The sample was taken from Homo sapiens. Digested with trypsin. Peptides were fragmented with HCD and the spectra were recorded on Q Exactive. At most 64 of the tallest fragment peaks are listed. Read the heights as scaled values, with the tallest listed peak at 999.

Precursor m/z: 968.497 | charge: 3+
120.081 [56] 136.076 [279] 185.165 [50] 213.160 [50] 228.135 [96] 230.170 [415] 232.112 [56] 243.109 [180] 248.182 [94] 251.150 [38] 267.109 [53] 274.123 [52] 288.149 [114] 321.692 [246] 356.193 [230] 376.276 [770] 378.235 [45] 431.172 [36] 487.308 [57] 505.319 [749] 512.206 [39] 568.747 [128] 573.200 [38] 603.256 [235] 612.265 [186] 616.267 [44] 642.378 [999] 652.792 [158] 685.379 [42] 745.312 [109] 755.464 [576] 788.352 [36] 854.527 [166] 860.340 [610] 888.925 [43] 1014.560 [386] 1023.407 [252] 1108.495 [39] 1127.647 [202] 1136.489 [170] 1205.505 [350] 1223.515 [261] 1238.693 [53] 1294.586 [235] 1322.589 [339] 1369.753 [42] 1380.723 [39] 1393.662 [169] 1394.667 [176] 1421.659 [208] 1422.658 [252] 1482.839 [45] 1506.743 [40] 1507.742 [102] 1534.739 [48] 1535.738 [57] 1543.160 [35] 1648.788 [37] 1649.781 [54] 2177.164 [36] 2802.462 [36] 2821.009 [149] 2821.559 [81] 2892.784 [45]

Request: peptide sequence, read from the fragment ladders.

In neutral form, the 3+ precursor at m/z 968.497 has a mass of 2902.469 Da.

From the C-terminus, the y series, with water plus one proton (19.018) as its origin:
y1 376.276: +357.258 = K(+229.16)
y2 505.319: +129.043 = E
y3 642.378: +137.059 = H
y4 755.464: +113.086 = L/I
y5 854.527: +99.063 = V
y6 1014.560: +160.033 = C(+57.02)
y7 1127.647: +113.087 = L/I
y9 1369.753: +242.106 = possibly N + Q
y10 1482.839: +113.086 = L/I
From the final y ion to the whole peptide (MH+): 1420.64 = a gap that this step does not resolve

The b series is read from the N-terminus and starts from a proton (1.007):
b2 288.149: +287.142 = possibly M + R, or T + W
b? 616.267: +328.118 = a gap that this step does not resolve
b? 745.312: +129.045 = E
b? 860.340: +115.028 = D
b? 1023.407: +163.067 = Y
b? 1136.489: +113.082 = L/I
b? 1223.515: +87.026 = S
b? 1322.589: +99.074 = V
b? 1421.659: +99.070 = V
b? 1534.739: +113.080 = L/I
b? 1648.788: +114.049 = N

The complement of y 1127.647 lies 128.05 from b 1648.788: Q

These steps get as far as {287.142}{328.118}EDYLSVVLNQLC[Carbamidomethyl]VLHEK[TMT6plex], leaving the gaps open. Leu and Ile weigh the same, so both are written L.

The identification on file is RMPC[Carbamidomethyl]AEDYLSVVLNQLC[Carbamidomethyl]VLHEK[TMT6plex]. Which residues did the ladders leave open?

RM accounts for the 287.142 gap (calc. 287.142).
PC[Carbamidomethyl]A accounts for the 328.118 gap (calc. 328.121).
Peptide mass: 2902.471 Da (calculated).

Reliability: secure
Annotation:
| m/z | ion |
|---|---|
| 136.076 | Imm-Y |
| 185.165 | VL-CO internal |
| 213.160 | VL internal |
| 228.135 | LN internal |
| 230.170 | cleaved tag |
| 243.109 | NQ internal |
| 251.150 | LH internal |
| 267.109 | HE internal |
| 274.123 | LC[Carbamidomethyl] internal |
| 288.149 | b2 |
| 321.692 | y3++ |
| 356.193 | LNQ internal |
| 376.276 | y1 |
| 378.235 | y4++ |
| 487.308 | y2-H2O |
| 505.319 | y2 |
| 512.206 | b8++ |
| 568.747 | b9++ |
| 573.200 | PC[Carbamidomethyl]AED internal |
| 603.256 | b10-H2O++ |
| 612.265 | b10++ |
| 616.267 | b5 |
| 642.378 | y3 |
| 652.792 | b11-H2O++ |
| 685.379 | y9++ |
| 745.312 | b6 |
| 755.464 | y4 |
| 854.527 | y5 |
| 860.340 | b7 |
| 888.925 | b15++ |
| 1014.560 | y6 |
| 1023.407 | b8 |
| 1108.495 | a9 |
| 1127.647 | y7 |
| 1136.489 | b9 |
| 1205.505 | b10-H2O |
| 1223.515 | b10 |
| 1294.586 | a11 |
| 1322.589 | b11 |
| 1369.753 | y9 |
| 1393.662 | a12 |
| 1394.667 | a12 13C |
| 1421.659 | b12 |
| 1422.658 | b12 13C |
| 1482.839 | y10 |
| 1506.743 | a13 |
| 1534.739 | b13 |
| 1535.738 | b13 13C |
| 1648.788 | b14 |
| 1649.781 | b14 13C |